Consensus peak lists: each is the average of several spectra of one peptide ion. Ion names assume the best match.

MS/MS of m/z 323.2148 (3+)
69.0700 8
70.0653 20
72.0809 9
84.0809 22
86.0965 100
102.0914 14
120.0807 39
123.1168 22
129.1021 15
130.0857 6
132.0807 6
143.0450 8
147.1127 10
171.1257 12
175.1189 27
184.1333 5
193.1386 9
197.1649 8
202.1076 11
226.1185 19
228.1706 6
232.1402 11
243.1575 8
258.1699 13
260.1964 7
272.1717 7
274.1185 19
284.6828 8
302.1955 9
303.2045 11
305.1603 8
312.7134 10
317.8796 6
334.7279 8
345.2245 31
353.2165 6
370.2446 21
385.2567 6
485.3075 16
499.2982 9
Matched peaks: y1 147.1127, y2 260.1964, y4 485.3075, y4 2+ 243.1575, b3 370.2446, y1-H2O 129.1021, y1-NH3 130.0857, b2-H2O 2+ 120.0807, b3-NH3 353.2165, immonium P 70.0653, immonium K-NH3 84.0809, immonium L/I 86.0965
Peptide: KQLIPQLK
Probability correct: 0.99
Also possible: none in contention
PTMs: none; Monoisotopic mass: 966.6226 Da; Organism: Escherichia coli; Order not fixed by the main ion series: K1-L3, P5-Q6

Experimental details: Sample from Escherichia coli. Precursors were fragmented using HCD.